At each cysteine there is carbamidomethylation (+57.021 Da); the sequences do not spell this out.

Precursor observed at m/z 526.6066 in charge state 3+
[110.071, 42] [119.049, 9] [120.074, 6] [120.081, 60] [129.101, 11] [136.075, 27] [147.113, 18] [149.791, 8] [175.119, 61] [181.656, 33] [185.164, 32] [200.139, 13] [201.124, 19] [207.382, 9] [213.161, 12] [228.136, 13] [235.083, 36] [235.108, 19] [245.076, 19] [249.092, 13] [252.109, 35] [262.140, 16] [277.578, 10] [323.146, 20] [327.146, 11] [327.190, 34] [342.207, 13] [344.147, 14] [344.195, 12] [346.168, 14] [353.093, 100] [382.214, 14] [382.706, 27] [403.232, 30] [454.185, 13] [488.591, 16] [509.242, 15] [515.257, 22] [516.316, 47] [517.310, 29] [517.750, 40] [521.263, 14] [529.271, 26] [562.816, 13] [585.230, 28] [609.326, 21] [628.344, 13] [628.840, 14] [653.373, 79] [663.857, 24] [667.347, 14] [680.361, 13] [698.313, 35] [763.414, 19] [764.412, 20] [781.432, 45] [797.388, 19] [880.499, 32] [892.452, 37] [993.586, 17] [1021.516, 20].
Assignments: 175.119 [y1 +R]; 403.232 [y3 +LD]; 516.316 [y4 +L]; 653.373 [y5 +H]; 327.190 [y5²⁺]; 781.432 [y6 +Q]; 880.499 [y7 +V]; 993.586 [y8 +L]; 562.816 [y9²⁺ +M]; 628.344 [y10²⁺ +M]; 663.857 [y11²⁺ +A]; 488.591 [y12³⁺ +H]; 252.109 [b2 +NH]; 323.146 [b3 +A]; 454.185 [b4 +M]; 585.230 [b5 +M]; 698.313 [b6 +L]; 797.388 [b7 +V]; 763.414 [y6-H2O]; 764.412 [y6-NH3]; 382.214 [y6-H2O²⁺]; 382.706 [y6-NH3²⁺]; 235.083 [b2-NH3]; 185.164 [int(LV-CO)]; 200.139 [int(VQ-CO)]; 213.161 [int(LV)]; 228.136 [int(VQ)]; 110.071 [imm H]; 628.840 [y10²⁺ 13C]
Sequences that fit:
#1 NHAMMLVQHLLDR | 99%
Mods: none
Calculated monoisotopic mass: 1576.7966 Da
Share of listed intensity explained: 54%
Cleavages seen: 11 of 12
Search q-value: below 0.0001
Source protein: Bacterioferritin BfrB (bfrB, P9WNE5)
Residues: 57-69
Taxon: Mycobacterium tuberculosis
Precursor neutral mass: 1576.798 Da

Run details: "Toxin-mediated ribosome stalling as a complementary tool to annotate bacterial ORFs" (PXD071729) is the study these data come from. Species sampled: Mycobacterium tuberculosis H37Rv. Enzymatic digestion was performed using trypsin. These spectra were measured on Orbitrap Eclipse.